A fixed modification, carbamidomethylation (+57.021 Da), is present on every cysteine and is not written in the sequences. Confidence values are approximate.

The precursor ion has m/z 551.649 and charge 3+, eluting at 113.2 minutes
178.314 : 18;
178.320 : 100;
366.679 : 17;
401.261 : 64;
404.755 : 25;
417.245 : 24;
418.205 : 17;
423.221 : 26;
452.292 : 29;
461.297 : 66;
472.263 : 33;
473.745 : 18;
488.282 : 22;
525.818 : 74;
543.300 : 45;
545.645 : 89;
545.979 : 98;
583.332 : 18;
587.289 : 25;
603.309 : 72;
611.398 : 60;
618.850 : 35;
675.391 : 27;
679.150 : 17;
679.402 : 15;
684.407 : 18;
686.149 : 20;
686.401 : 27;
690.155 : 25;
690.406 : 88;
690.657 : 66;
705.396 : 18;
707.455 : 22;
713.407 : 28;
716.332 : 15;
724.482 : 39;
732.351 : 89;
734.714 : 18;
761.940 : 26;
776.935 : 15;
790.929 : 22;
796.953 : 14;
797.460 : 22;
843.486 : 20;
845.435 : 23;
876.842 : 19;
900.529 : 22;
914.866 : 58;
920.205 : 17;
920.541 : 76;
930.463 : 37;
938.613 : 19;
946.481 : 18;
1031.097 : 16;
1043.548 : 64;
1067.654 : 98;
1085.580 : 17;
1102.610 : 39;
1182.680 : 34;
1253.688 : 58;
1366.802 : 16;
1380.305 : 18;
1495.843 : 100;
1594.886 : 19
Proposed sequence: NLRLPLTIEDALER - likely; or NLRLPLTLEDALER - unlikely
The I/L forms fit the peaks equally well.
Ion assignments (top candidate): 1495.843 = c13; 1067.654 = c9; 545.979 = parent-H2O^3 isotope; 545.645 = parent-H2O^3; 732.351 = y6; 525.818 = b9^2; 603.309 = y5; 461.297 = b8^2; 1043.548 = z9; 401.261 = c3; 611.398 = c5; 1253.688 = z11; 724.482 = c6; 930.463 = z8; 618.850 = b11^2; 1182.680 = c10; 472.263 = z4; 452.292 = b8-H2O^2; 713.407 = y12^2; 675.391 = b12^2; 761.940 = z13^2; 423.221 = y7^2; 587.289 = z5; 404.755 = b7^2; 417.245 = y3; 845.435 = y7; 707.455 = b6; 488.282 = y4; 938.613 = c8; 473.745 = y8^2; 583.332 = b10^2; 705.396 = z12^2; 946.481 = y8; 366.679 = y6^2; 1366.802 = c12; 716.332 = z6

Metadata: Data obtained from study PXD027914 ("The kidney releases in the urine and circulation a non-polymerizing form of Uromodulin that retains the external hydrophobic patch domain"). Sample details: organism: Homo sapiens; method: Orbitrap Fusion Lumos, trypsin digest, EThcD. The enzyme used for digestion was trypsin. Fragmented using EThcD.